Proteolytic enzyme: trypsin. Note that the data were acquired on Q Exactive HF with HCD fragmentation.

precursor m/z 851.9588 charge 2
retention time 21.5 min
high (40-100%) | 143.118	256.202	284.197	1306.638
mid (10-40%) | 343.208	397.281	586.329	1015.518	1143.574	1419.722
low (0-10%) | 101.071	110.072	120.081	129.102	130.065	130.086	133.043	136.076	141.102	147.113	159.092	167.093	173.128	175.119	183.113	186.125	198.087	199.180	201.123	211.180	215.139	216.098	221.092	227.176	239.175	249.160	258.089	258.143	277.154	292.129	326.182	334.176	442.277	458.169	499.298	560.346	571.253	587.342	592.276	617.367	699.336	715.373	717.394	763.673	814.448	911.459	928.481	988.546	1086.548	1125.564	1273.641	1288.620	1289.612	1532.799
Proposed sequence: (carb)-LLIYAASNVESGVPAR (65%)
Precursor neutral mass: 1701.903 Da
Identified fragments:
343.208  y3
1015.518  y10
586.329  y6
175.119  y1
715.373  y7
136.076  Y immonium
1086.548  y11
129.102  a1
928.481  y9
326.182  y3-NH3
499.298  y5
814.448  y8
617.367  b5
442.277  y4
988.546  b9
911.459  y9-NH3